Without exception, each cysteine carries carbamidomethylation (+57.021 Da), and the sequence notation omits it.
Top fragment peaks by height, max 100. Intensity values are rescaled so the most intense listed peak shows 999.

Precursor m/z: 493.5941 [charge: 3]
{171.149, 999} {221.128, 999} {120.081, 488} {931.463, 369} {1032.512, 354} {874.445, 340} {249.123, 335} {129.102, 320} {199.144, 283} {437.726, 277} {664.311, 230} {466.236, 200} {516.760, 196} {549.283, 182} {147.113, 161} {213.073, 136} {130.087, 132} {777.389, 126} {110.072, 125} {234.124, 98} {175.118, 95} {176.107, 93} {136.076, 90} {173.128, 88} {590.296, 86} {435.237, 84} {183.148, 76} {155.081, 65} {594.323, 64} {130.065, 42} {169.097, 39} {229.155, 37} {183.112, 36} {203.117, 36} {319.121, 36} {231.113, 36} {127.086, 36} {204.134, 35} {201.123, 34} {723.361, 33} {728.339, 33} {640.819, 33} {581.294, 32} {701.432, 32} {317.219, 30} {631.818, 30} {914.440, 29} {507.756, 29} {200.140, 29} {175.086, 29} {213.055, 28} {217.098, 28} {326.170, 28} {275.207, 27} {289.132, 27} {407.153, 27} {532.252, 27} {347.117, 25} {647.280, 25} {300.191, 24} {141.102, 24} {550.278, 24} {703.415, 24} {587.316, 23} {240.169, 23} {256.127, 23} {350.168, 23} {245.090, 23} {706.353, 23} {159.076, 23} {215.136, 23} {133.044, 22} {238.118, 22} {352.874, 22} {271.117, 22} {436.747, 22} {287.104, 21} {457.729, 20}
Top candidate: VVTFTGPLDNCKK
Confidence: firm, 99%
Runners-up: n/a
Modified residues: only the fixed ones
Chemical formula: C65H107N17O20S
Theoretical neutral mass: 1477.7599 Da
Intensity explained: 82%
Bonds covered: 11 of 12
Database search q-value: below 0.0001
Protein: Uncharacterized protein (DPMN_062233, A0A9D4C997)
Protein positions: 18-30
Residues whose order the peaks leave open: none
Peak annotations:
120.081: imm F
127.086: int(GP-CO)
129.102: y(1)-H2O
130.087: y(1)-NH3
133.044: imm C(cam)
147.113: y(1)
155.081: int(GP)
159.076: int(TG)
171.149: a(2)
173.128: int(VT-CO)
183.112: int(VT-H2O)
199.144: b(2)
201.123: int(VT)
221.128: int(TF-CO)
231.113: int(TF-H2O)
238.118: int(TGP-H2O)
249.123: int(TF)
256.127: int(TGP)
275.207: y(2)
289.132: int(CK)
300.191: b(3)
326.170: int(PLD)
350.168: int(TFT)
435.237: y(3)
437.726: y(7)++
457.729: y(8)-NH3++
466.236: y(8)++
507.756: y(9)-H2O++
516.760: y(9)++
532.252: y(4)-NH3
549.283: y(4)
581.294: y(10)-H2O++
587.316: b(6)-H2O
590.296: y(10)++
631.818: y(11)-H2O++
640.819: y(11)++
647.280: y(5)-NH3
664.311: y(5)
728.339: int(PLDNCK)
777.389: y(6)
874.445: y(7)
914.440: y(8)-NH3
931.463: y(8)
1032.512: y(9)

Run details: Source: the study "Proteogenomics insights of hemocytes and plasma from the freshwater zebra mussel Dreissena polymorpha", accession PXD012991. Sampled organism(s): Dreissena polymorpha. Proteins were digested with trypsin. Data were collected on Q Exactive.